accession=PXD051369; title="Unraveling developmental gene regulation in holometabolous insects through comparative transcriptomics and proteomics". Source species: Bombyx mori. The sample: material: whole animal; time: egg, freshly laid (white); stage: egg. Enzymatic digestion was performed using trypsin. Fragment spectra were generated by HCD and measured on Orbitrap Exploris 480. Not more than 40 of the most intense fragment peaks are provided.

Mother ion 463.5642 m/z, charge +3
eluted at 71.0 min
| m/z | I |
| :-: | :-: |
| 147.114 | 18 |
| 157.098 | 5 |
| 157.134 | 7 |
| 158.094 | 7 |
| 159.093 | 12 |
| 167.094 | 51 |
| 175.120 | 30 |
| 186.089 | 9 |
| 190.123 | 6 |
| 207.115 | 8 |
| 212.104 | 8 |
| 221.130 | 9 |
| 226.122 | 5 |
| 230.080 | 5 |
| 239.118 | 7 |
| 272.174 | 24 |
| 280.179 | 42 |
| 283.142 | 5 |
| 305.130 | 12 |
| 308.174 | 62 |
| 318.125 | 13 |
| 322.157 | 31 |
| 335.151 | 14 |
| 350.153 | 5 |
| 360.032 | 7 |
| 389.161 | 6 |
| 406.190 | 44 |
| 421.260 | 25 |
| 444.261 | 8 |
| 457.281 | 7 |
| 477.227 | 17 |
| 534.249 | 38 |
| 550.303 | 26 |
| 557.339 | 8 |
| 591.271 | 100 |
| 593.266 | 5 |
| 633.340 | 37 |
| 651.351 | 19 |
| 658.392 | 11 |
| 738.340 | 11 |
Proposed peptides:
#1 H(cam)LIETFGGAAC(cam)R | 50%
#2 (cam)-HLIETFGGAAC(cam)R | 25%
The fragments leave the site open.
Measured neutral mass: 1387.671 Da
Peak identities for the first candidate: y1-NH3 at 158.094, a1 at 167.094, y1 at 175.120, internal GGA at 186.089, y4(2+) at 239.118, a2 at 280.179, b2 at 308.174, y2-NH3 at 318.125, y2 at 335.151, y3-NH3 at 389.161, y3 at 406.190, b3 at 421.260, y4 at 477.227, y5 at 534.249, b4 at 550.303, y6 at 591.271, b5-H2O at 633.340, b5 at 651.351, y7 at 738.340